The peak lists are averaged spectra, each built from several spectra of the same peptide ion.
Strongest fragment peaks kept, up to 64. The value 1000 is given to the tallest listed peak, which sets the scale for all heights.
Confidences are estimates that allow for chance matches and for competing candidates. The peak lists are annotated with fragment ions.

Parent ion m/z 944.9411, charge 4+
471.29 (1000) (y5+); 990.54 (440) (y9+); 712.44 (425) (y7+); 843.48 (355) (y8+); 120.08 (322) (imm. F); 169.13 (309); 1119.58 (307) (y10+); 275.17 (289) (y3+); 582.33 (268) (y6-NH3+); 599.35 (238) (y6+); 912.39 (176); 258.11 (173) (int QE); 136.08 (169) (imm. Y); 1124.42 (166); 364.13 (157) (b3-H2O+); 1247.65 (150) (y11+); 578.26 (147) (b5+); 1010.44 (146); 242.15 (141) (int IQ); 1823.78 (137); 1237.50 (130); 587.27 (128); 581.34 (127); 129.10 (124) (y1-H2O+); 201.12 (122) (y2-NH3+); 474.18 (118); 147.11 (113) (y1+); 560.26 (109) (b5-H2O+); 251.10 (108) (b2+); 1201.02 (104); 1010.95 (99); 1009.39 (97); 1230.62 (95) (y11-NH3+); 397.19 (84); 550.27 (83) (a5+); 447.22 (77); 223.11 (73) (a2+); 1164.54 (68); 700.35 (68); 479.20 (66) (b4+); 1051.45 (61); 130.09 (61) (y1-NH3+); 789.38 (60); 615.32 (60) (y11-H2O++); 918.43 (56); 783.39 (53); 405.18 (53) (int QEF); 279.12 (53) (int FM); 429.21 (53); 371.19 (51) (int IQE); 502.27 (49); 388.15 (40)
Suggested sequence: YSMPVPMM[Oxidation]NIIN[Deamidated]GGEHADNNVDIQEFMIQPVGAK
Reliability: toss-up, 50%
Lower-ranked matches: YSMPVPMM[Oxidation]N[Deamidated]IINGGEHADNNVDIQEFMIQPVGAK (long shot, 10%); YSMPVPMM[Oxidation]NIINGGEHADNN[Deamidated]VDIQEFMIQPVGAK (long shot, 10%); YSMPVPMM[Oxidation]NIINGGEHADN[Deamidated]NVDIQEFMIQPVGAK (long shot, 10%)
The site of the modification is ambiguous.

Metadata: Species of origin: Escherichia coli. Precursors were fragmented using HCD.